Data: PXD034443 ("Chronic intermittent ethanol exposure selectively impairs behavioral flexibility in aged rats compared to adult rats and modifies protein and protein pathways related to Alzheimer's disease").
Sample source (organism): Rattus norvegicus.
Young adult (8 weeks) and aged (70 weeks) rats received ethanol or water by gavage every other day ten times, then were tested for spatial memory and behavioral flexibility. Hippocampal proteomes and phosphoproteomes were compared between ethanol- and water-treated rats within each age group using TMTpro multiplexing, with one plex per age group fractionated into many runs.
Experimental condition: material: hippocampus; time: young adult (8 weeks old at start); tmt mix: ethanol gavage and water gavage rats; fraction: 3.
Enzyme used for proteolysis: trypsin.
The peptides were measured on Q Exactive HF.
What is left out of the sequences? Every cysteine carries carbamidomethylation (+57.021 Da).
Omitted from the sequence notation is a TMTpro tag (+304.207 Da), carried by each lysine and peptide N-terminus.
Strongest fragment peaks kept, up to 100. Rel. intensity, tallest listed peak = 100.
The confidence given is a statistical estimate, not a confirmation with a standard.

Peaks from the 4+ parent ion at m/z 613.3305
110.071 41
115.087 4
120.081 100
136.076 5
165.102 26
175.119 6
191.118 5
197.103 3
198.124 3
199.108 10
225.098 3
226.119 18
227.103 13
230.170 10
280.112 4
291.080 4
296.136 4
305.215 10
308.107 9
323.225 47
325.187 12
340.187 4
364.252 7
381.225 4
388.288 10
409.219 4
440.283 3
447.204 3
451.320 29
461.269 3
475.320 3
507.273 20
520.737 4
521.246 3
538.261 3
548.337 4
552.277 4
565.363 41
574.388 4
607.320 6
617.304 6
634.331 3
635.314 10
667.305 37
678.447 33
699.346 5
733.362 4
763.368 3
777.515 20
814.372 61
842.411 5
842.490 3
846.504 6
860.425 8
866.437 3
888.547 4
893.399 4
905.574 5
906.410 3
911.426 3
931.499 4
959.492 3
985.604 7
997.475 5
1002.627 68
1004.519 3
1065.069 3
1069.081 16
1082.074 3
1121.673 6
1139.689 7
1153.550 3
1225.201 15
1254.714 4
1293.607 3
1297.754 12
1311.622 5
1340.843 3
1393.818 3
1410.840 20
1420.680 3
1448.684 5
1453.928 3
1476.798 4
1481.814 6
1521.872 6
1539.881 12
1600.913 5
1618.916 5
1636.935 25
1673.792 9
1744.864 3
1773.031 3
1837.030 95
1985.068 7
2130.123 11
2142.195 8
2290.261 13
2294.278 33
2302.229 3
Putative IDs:
1) FCSDPELASHPQVLNK (0.99)
Modified residues: only the fixed ones
Molecular formula: C96[13C]14H174N24[15N]4O32S
Precursor error: +0.3 ppm
Share of listed intensity explained: 54%
Precursor neutral mass: 2449.293 Da
Cleavage: one end was not made by the enzyme
Fragment annotation:
- 451.320: y_1
- 565.363: y_2
- 678.447: y_3
- 777.515: y_4
- 905.574: y_5
- 1002.627: y_6
- 1139.689: y_7
- 1297.754: y_9
- 1410.840: y_10
- 1539.881: y_11
- 1636.935: y_12
- 699.346: b_3
- 814.372: b_4
- 911.426: b_5
- 1153.550: b_7
- 1311.622: b_9
- 1448.684: b_10
- 1673.792: b_12
- 548.337: y_2-NH3
- 888.547: y_5-NH3
- 985.604: y_6-NH3
- 1393.818: y_10-NH3
- 1521.872: y_11-H2O
- 1618.916: y_12-H2O
- 1293.607: b_9-H2O
- 1420.680: a_10
- 197.103: internal SH-CO
- 198.124: internal PQ-CO
- 199.108: internal PE-CO
- 225.098: internal SH
- 226.119: internal PQ
- 227.103: internal PE
- 296.136: internal ASH
- 325.187: internal PQV
- 340.187: internal PEL
- 409.219: internal LASH
- 635.314: internal PELASH
- 110.071: H immonium
- 120.081: F immonium
- 305.215: intact tag